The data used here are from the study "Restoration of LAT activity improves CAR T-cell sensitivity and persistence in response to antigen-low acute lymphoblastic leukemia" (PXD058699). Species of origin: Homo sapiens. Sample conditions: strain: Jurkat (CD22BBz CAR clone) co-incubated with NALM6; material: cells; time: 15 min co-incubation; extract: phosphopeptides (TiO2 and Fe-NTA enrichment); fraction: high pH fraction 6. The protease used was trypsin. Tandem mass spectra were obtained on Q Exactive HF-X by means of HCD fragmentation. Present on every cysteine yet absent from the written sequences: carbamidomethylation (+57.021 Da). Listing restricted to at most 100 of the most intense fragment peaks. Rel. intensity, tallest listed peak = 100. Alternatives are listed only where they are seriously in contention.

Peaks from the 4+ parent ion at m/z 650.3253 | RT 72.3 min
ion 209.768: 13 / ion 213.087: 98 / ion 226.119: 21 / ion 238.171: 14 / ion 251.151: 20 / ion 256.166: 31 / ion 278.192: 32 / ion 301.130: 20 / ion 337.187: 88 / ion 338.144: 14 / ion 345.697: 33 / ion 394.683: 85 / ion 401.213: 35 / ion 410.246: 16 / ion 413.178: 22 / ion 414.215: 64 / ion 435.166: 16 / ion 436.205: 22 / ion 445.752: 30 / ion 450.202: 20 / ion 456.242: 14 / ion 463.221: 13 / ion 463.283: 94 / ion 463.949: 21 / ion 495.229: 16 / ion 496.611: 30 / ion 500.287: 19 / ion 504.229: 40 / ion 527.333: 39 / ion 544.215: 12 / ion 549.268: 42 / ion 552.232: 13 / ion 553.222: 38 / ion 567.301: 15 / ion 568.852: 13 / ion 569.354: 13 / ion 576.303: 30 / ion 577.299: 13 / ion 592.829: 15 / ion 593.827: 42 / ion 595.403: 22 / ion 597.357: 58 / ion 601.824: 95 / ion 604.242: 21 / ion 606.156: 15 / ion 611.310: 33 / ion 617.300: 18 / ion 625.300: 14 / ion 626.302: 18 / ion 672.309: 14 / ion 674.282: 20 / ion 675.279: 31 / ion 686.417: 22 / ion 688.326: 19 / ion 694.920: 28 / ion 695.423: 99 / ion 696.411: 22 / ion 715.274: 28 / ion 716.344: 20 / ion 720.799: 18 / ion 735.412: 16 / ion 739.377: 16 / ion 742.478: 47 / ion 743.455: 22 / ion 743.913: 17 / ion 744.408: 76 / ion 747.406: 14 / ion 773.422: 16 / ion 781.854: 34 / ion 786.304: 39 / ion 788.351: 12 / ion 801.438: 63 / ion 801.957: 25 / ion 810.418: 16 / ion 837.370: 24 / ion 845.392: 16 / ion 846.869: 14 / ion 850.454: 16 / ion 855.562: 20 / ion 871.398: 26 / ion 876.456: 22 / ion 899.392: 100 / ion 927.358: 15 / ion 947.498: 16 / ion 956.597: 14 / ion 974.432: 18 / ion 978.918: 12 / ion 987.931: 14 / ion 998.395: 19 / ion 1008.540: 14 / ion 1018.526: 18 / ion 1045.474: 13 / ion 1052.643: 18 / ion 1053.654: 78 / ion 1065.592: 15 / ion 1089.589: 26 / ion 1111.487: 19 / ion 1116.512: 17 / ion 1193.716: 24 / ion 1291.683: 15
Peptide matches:
  IACR[Label:13C(6)]S[Phospho]PQPDPVGT[Phospho]PTIFK[Label:2H(4)]PQSK[Label:2H(4)]: confident
Mods: a heavy SILAC label on R4, phosphorylation on S5, phosphorylation on T13, a SILAC label on K18 and a SILAC label on K22
Formula: C101[13C]6H168[2H]8N30O38P2S
Precursor error: +2.3 ppm
Share of listed intensity explained: 37%
Backbone bonds with an ion: 11 of 21
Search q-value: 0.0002
Precursor neutral mass: 2597.272 Da
Order taken from the database: I1-S5, P6-Q7, P8-D9, P10-V11, G12-T13, P19-Q20, S21-K22
Fragment assignments: {"y2": 238.17, "y4": 463.28, "y5": 595.40, "y6": 742.48, "y7": 855.56, "y8": 956.60, "y9": 1053.65, "y9^2+": 527.33, "y11": 1291.68, "y13^2+": 744.41, "y13^3+": 496.61, "y15^2+": 850.45, "y15^3+": 567.30, "b5": 674.28, "b7": 899.39, "b7^2+": 450.20, "b9": 1111.49, "y10-H3PO4^2+": 568.85, "y11-H3PO4": 1193.72, "y11-H3PO4^2+": 597.36, "y13-H3PO4^2+": 695.42, "y13-H2O^2+": 735.41, "b5-H3PO4": 576.30, "b6-H3PO4^2+": 337.19, "b7-H3PO4^2+": 401.21, "a7": 871.40, "int. PVGT[Phospho]": 435.17, "y10-H3PO4^2+ isotope": 569.35}